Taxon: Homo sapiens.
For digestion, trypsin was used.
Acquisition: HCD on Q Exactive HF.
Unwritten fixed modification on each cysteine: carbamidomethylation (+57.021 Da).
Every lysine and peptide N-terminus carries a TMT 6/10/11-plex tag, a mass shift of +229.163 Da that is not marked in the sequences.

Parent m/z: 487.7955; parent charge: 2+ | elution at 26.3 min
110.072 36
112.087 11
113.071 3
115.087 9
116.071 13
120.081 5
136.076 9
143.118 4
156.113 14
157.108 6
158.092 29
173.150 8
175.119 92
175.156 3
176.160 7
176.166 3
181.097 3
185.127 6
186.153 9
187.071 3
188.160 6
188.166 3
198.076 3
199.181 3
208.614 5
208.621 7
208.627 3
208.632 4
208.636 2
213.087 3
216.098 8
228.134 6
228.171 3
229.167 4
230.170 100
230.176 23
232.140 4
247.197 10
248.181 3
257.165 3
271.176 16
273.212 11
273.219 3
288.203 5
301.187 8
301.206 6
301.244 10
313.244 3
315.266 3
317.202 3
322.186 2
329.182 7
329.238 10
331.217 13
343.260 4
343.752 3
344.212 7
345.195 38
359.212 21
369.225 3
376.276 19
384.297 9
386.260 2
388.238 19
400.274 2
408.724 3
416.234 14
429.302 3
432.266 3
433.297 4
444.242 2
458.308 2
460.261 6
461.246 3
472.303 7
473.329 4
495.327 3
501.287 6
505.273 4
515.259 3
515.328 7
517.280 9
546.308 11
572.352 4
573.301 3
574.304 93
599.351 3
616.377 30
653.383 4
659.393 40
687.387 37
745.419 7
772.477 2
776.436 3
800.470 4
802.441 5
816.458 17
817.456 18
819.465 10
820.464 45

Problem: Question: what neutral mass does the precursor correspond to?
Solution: Neutral mass = 2 × (m/z − 1.00728) = 973.576 Da.

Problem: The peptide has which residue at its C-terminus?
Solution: R = arginine.

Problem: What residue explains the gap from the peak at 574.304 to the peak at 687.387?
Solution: Delta = 113.083; match: leucine or isoleucine (L/I) (residue mass 113.084).

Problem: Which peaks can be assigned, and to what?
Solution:
* 175.12 = y1
* 288.20 = y2
* 458.31 = y4
* 515.33 = y5
* 616.38 = y6
* 359.21 = b1
* 460.26 = b2
* 517.28 = b3
* 574.30 = b4
* 687.39 = b5
* 800.47 = b6
* 157.11 = y1-H2O
* 158.09 = y1-NH3
* 271.18 = y2-NH3
* 599.35 = y6-NH3
* 331.22 = a1
* 432.27 = a2
* 546.31 = a4
* 659.39 = a5
* 772.48 = a6
* 216.10 = int. TGG
* 228.13 = int. GGI
* 329.18 = int. TGGI
* 112.09 = R-NH3 immonium
* 230.17 = tag ion

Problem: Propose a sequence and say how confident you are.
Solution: ETGGILR (almost certain)

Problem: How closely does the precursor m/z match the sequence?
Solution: The error is +0.5 ppm, given a calculated m/z of 487.7952.

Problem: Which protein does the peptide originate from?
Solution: Structural maintenance of chromosomes protein 2 (SMC2, O95347), residues 291 to 297.

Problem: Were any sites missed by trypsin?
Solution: No missed cleavages.